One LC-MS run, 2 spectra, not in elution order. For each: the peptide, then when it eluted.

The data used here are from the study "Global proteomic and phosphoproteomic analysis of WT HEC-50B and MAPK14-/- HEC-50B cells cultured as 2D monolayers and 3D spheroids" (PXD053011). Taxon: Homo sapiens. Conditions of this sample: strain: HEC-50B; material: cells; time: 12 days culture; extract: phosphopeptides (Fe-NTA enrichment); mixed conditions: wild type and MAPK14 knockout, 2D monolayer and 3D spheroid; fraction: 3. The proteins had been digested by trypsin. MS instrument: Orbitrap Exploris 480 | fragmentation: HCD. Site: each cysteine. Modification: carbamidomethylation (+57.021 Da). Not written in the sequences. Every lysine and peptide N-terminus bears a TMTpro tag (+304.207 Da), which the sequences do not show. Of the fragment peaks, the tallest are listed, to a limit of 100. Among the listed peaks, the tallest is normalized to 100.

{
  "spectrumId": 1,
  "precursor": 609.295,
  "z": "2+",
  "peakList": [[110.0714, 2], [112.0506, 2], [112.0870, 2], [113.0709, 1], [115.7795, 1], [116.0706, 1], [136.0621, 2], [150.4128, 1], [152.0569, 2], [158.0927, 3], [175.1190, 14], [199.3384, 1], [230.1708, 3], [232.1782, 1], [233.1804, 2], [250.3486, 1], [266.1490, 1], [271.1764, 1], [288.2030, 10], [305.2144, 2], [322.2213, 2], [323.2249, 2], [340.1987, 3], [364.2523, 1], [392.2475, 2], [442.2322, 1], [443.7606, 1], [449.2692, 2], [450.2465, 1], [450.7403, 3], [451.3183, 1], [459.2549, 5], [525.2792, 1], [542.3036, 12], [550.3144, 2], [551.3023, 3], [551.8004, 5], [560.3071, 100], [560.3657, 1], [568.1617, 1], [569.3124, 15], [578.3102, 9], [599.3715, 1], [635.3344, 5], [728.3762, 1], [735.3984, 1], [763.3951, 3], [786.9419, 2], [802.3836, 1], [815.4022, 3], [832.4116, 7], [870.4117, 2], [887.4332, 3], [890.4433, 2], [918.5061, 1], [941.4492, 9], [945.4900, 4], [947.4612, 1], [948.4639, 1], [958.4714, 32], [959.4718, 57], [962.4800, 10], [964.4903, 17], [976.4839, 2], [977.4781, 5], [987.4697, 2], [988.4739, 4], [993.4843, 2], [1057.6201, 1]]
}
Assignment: SGEGQS(+79.97)LR - 0.99
What each peak is:
112.0870,immonium R-NH3
158.0927,y1-NH3
175.1190,y1
271.1764,y2-NH3
288.2030,y2
305.2144,intact tag
364.2523,a1
392.2475,b1
449.2692,b2
542.3036,y5-H3PO4
550.3144,a3
560.3071,precursor-H3PO4++
578.3102,b3
635.3344,b4
728.3762,y7-H3PO4
735.3984,a5
763.3951,b5
832.4116,b6-H3PO4
945.4900,b7-H3PO4
tR = 24.5 min

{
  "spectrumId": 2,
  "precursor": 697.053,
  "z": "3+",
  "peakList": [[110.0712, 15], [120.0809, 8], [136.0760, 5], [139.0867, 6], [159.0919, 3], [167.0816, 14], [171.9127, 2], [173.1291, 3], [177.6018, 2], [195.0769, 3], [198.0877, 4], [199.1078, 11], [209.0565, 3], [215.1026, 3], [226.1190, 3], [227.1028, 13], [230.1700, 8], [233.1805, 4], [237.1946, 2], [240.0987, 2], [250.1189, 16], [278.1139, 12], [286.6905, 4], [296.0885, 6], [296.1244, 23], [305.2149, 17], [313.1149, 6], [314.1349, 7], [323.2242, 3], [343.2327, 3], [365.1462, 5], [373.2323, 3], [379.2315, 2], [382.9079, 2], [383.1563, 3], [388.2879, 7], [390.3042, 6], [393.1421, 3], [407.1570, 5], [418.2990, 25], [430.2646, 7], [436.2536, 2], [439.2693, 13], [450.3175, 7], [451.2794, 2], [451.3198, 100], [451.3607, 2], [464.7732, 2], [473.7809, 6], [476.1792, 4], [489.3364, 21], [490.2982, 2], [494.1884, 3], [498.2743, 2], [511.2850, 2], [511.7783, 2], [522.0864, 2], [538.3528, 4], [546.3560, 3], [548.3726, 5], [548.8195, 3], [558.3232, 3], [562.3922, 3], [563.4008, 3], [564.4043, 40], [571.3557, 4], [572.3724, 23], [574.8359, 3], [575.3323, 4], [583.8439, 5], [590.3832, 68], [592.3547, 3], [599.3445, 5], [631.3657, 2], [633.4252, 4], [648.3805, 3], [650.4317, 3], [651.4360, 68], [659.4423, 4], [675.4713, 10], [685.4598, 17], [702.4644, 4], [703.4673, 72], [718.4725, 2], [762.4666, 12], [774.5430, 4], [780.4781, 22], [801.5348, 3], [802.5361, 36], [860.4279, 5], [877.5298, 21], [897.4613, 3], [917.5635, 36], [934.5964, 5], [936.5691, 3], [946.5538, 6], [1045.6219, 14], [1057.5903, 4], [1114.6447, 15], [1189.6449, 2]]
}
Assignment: LATLVDQS(+79.97)PESLK - 0.99
What each peak is:
199.1078,internal PE-CO
215.1026,internal VD
227.1028,internal PE
296.1244,internal PES-H2O
305.2149,intact tag
314.1349,internal PES
390.3042,a1
418.2990,b1
430.2646,y5-H2O++
439.2693,y5++
451.3198,y1
473.7809,y6-H3PO4++
489.3364,b2
562.3922,a3
564.4043,y2
572.3724,b3-H2O
590.3832,b3
633.4252,y3-H2O
651.4360,y3
675.4713,a4
685.4598,b4-H2O
703.4673,b4
762.4666,y4-H2O
774.5430,a5
780.4781,y4
802.5361,b5
877.5298,y5
917.5635,b6
946.5538,y6-H3PO4
1045.6219,b7
1114.6447,b8-H3PO4
1189.6449,y8-H3PO4
tR = 69.3 min